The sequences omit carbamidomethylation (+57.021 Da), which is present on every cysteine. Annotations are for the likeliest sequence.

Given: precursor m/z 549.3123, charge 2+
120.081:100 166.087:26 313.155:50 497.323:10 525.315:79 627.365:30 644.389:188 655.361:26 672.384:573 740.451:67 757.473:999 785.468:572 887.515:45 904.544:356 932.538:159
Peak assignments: imm(F) (120.081), y1+ (166.087), y2+ (313.155), a5+ (497.323), b5+ (525.315), a6+ (644.389), b6-NH3+ (655.361), b6+ (672.384), a7+ (757.473), b7+ (785.468), a8+ (904.544), b8+ (932.538)
Possible sequences:
* RPLSAFIFF 99%
Theoretical neutral mass: 1096.6070 Da
Cleavages seen: 4 of 8
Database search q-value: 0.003
Organism: Toxoplasma gondii
Neutral mass: 1096.610 Da
Peptide ends: one end was not made by the enzyme
Order not shown by the fragments: R1-A5

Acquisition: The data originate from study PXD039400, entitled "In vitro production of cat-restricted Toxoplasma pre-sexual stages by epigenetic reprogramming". The study's record names Homo sapiens and Toxoplasma gondii RH. Experimental condition: strain: RH AP2XII-1 mAID / AP2XI-2 mAID; material: infected human foreskin fibroblast cells; genotype: AP2XII-1 and AP2XI-2 conditional double knockdown (auxin-inducible degron); treatment: indole-3-acetic acid (AP2 depletion); time: 48 h; medium: DMEM with 10% fetal bovine serum. Proteins were subjected to digestion with trypsin. Spectra were acquired on Q Exactive HF.